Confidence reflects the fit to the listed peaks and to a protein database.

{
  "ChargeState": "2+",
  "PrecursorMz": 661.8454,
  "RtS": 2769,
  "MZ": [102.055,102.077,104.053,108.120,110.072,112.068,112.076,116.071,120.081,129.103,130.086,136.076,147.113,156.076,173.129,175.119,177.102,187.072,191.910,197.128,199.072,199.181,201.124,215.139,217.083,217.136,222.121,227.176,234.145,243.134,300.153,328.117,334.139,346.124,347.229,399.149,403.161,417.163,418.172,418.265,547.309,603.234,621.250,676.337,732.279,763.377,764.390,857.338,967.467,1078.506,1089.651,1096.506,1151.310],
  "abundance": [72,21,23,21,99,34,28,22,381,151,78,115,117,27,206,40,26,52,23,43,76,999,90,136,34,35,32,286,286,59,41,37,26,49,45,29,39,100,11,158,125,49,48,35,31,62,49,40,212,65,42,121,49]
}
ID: LLEGFSEEAISK (0.99)
Mods: none
Precursor error: -0.2 ppm
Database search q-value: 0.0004
Protein match: Uncharacterized protein (TPE_0441, S5ZK42)
Observed mass: 1321.676 Da
Order not fixed by the main ion series: G4-F5, S6-E7
Interpreted peaks: imm(E) 102.055, imm(F) 120.081, y1-H2O+ 129.103, y1-NH3+ 130.086, y1+ 147.113, int. IS-CO 173.129, int. EG 187.072, int. SE-H2O 199.072, a2+ 199.181, int. IS 201.124, int. LE-CO 215.139, int. SE 217.083, b2+ 227.176, y2+ 234.145, int. LE 243.134, int. LEG 300.153, int. EGF 334.139, int. SEE 346.124, y3+ 347.229, int. SEEA 417.163, y4+ 418.265, y5+ 547.309, y7+ 763.377, y9+ 967.467, y10-H2O+ 1078.506, y10+ 1096.506

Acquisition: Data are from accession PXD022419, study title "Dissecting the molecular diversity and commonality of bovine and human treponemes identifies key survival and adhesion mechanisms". Sample conditions: organism: Treponema pedis; material: cell pellet. The enzyme used for digestion was trypsin. Instrument: Q Exactive.